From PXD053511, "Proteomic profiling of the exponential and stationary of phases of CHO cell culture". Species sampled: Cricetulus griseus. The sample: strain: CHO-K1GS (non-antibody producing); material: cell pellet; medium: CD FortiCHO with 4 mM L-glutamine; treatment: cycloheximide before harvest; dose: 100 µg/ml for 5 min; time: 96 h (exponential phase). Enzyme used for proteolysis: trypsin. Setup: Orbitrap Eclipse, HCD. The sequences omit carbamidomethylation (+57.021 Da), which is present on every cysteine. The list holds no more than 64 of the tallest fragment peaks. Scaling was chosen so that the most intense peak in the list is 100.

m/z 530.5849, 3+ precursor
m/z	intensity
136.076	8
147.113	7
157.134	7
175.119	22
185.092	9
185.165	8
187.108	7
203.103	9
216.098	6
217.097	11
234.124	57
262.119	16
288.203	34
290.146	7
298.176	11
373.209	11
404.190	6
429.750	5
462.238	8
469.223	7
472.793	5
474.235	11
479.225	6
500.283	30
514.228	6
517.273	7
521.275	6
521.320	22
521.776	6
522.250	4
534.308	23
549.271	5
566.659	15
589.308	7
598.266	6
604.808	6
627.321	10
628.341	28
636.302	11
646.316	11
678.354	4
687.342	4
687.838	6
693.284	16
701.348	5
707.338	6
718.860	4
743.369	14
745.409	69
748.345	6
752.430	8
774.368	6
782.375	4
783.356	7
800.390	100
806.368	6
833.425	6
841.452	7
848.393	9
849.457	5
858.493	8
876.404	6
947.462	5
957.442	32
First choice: EVHIQAENAEFM[+15.9949]R
Estimated confidence: strong, 90%
Chemical formula: C67H104N20O23S | Monoisotopic mass: 1588.7304 Da | Intensity explained: 7% | Backbone bonds with an ion: 4 of 12 | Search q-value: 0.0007 | Protein: Heme oxygenase (Hmox1, G3IAI6) | Position in protein: 24-36 | Neutral mass: 1588.733 Da | Order not fixed by the main ion series: E1-A6, E7-A9, F11-M12
Annotated peaks:
| m/z | ion |
|---|---|
| 175.119 | y1+ |
| 469.223 | y3+ |
| 589.308 | b5-H2O+ |
| 598.266 | y4+ |
| 678.354 | b6+ |
| 848.393 | y7-CH4SO+ |
Likely co-fragmented peptide: NFGDQPDIR/2 at m/z 531.26, with b2+ 262.119, y2+ 288.203, y4+ 500.283, y5+ 628.341, y6+ 743.369, y7+ 800.390, y8+ 947.462